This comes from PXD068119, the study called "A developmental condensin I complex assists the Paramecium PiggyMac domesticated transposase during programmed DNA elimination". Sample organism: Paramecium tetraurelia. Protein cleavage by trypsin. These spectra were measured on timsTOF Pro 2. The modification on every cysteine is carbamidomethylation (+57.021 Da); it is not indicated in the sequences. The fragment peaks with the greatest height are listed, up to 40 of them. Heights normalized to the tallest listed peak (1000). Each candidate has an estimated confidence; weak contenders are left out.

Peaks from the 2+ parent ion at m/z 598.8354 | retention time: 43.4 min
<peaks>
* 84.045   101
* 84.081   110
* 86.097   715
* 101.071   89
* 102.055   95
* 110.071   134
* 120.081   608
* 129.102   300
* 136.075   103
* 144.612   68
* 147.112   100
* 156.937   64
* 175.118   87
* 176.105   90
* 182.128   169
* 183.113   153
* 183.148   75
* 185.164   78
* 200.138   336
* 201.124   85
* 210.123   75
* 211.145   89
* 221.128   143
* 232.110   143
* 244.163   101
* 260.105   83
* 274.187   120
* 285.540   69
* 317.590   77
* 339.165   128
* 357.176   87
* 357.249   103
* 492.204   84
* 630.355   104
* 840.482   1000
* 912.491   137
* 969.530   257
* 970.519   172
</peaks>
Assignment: QVEPLINEVR (0.99)
Chemical formula: C52H89N15O17
Theoretical neutral mass: 1195.6561 Da
Mass error: +0.1 ppm
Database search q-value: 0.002
Taxon: Paramecium tetraurelia
Order not shown by the fragments: Q1-V2, P4-L5, I6-E8
Annotated peaks: {"840.482": "y7", "86.097": "imm L/I", "200.138": "a2", "969.530": "y8", "339.165": "b3-H2O", "274.187": "y2", "630.355": "y5", "84.045": "imm E-H2O", "102.055": "imm E", "101.071": "a1", "211.145": "int(PL)", "357.176": "b3", "175.118": "y1", "183.148": "int(PL-CO)", "210.123": "b2-H2O"}